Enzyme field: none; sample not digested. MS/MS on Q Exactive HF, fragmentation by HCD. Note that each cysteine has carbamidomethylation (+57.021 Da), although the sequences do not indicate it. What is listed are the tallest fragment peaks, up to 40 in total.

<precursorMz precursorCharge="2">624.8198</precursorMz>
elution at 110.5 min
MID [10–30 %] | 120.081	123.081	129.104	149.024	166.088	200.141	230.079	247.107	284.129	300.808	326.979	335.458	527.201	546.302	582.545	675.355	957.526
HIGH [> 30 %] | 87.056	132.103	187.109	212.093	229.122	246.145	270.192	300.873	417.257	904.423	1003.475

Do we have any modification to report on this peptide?
None.

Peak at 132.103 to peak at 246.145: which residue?
The gap comes to 114.042. The residue that fits is asparagine (N), residue mass 114.043.

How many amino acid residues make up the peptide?
Residues: 10.

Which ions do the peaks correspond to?
87.056 imm. N
120.081 imm. F
132.103 y1
229.122 y2-NH3
230.079 int ND
246.145 y2
270.192 b2
417.257 b3
546.302 b4
675.355 b5
904.423 b7
1003.475 b8

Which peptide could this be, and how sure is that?
RLFEENDVNL
Confidence in the match: 0.99